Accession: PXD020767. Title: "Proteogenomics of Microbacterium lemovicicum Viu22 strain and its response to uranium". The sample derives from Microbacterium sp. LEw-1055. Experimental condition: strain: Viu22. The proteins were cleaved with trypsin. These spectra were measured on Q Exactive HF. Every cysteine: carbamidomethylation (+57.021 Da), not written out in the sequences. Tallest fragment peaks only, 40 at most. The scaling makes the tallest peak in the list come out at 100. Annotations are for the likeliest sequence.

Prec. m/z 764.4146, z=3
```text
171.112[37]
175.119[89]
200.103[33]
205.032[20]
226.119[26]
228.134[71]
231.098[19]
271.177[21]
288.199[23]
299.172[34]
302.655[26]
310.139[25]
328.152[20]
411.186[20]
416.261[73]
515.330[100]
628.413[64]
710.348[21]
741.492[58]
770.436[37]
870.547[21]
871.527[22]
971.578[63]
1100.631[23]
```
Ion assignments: [(175.119, "y1"), (288.199, "y2"), (416.261, "y3"), (515.330, "y4"), (628.413, "y5"), (741.492, "y6"), (870.547, "y7"), (971.578, "y8"), (1100.631, "y9"), (228.134, "b3"), (299.172, "b4"), (271.177, "y2-NH3"), (710.348, "b8-H2O"), (171.112, "internal-VA"), (200.103, "internal-AQ"), (231.098, "internal-ET"), (310.139, "internal-ETP-H2O"), (328.152, "internal-ETP")]
Assignment: AGVAAQETPPAPTETELLVQIR
Certainty: 99%
Calculated mass: 2290.2169 Da | Matched intensity: 84% | Backbone bonds with an ion: 11 of 21 | Measured neutral mass: 2290.222 Da | Residues the ladder does not order: A1-V3, A5-T13